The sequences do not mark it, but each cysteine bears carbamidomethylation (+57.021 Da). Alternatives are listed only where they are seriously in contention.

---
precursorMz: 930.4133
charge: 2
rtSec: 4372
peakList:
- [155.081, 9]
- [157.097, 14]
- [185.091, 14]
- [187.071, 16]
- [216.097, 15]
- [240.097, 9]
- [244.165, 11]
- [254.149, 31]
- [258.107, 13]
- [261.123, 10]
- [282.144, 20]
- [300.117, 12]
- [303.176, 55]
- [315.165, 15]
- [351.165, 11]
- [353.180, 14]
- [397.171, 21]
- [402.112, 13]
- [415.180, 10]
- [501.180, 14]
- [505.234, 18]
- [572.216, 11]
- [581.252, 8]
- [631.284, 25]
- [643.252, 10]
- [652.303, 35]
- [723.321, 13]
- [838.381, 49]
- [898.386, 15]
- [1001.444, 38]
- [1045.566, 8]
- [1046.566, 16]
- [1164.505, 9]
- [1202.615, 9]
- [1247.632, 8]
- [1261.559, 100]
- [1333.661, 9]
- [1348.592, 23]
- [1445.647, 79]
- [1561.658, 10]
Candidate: EGIDPSPYYWFSDQR
Confidence in the match: 99%
PTMs: none
Chemical formula: C86H114N20O27
Calculated mass: 1858.8162 Da
Share of listed intensity explained: 69%
Bond coverage: 10 of 14
Protein match: Asparagine--tRNA ligase, cytoplasmic (LOC116293898, A0A6P8HQ84)
Observed mass: 1858.812 Da
Peaks accounted for: 303.176 (y2), 505.234 (y4), 652.303 (y5), 838.381 (y6), 1001.444 (y7), 1164.505 (y8), 1261.559 (y9), 631.284 (y9(2+)), 1348.592 (y10), 1445.647 (y11), 723.321 (y11(2+)), 187.071 (b2), 415.180 (b4), 282.144 (b3-18), 397.171 (b4-18), 581.252 (b6-18), 157.097 (int. PS-28), 185.091 (int. PS), 261.123 (int. PY), 300.117 (int. DPS)

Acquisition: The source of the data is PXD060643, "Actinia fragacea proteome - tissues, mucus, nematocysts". Taxonomy: Actinia fragacea. Recorded for this sample: material: nematocysts; extract: SDT buffer protein extract, trypsin digest. The peptides come from proteins digested with trypsin. Acquired on Q Exactive HF.